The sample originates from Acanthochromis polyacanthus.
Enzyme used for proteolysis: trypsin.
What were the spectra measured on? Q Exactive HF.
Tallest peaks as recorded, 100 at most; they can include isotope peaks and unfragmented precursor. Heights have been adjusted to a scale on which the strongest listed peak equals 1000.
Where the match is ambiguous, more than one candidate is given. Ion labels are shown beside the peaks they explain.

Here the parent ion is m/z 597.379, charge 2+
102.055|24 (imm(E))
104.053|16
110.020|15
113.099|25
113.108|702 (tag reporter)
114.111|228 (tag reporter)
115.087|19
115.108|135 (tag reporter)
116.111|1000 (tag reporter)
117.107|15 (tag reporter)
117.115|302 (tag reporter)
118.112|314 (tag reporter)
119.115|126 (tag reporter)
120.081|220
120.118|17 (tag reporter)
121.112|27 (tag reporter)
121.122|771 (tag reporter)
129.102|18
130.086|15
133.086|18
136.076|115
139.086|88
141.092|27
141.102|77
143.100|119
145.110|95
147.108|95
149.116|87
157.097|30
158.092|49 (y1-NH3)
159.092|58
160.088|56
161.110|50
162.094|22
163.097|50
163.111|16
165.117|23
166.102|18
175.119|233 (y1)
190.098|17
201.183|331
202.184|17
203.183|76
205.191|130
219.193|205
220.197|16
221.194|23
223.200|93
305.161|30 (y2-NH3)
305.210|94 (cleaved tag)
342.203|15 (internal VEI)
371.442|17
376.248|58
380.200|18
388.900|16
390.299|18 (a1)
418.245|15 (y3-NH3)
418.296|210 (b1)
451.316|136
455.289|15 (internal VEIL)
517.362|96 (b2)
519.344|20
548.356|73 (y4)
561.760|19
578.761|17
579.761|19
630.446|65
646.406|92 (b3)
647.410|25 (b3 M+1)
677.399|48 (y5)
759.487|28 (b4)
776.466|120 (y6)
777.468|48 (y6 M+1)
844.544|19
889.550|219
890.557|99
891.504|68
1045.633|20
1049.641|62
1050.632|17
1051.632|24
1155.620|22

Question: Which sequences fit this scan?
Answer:
1. (itraq8)-LVEILFR (confident)

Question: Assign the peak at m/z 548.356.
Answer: The signal at m/z 548.356 corresponds to y4, namely the last 4 residues (ILFR), charge 1+.

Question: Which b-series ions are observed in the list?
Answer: b1, b2, b3 and b4.

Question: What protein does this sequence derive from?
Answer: COMM domain containing 7 (A0A3Q1G730), residues 32 to 38; the same sequence is also encoded elsewhere (other genes: 2).

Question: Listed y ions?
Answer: y1, y4, y5 and y6.